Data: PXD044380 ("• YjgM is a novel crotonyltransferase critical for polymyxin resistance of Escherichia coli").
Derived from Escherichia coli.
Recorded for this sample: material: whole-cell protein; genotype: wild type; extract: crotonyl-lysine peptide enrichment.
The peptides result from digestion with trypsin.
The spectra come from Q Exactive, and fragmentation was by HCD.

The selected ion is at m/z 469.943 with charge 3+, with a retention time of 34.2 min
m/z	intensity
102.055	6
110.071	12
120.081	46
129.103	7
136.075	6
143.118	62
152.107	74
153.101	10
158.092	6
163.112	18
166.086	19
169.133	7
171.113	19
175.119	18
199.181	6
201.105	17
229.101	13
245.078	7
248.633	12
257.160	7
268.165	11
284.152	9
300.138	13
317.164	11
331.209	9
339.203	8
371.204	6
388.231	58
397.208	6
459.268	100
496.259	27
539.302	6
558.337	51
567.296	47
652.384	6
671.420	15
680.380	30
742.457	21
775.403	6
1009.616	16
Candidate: AVPMAK(cr)ALVAGGVR (fairly confident, 90%)
Monoisotopic mass: 1406.8068 Da; Intensity explained: 68%; Cleavages seen: 10 of 13; Observed mass: 1406.807 Da; Termini: one end was not made by the enzyme; Stretches of unproven order: A1-V2, A5-K6, G12-V13
Fragment assignments:
143.118 a2+
153.101 b2-H2O+
158.092 y1-NH3+
171.113 b2+
175.119 y1+
201.105 internal PM-CO
229.101 internal PM
257.160 y2-NH3+
268.165 b3+
300.138 internal PMA
331.209 y3+
339.203 internal AK(cr)A
371.204 y4-NH3+
388.231 y4+
459.268 y5+
496.259 internal PMAK(cr)
558.337 y6+
567.296 internal PMAK(cr)A
671.420 y7+
680.380 internal PMAK(cr)AL
742.457 y8+
1009.616 y10+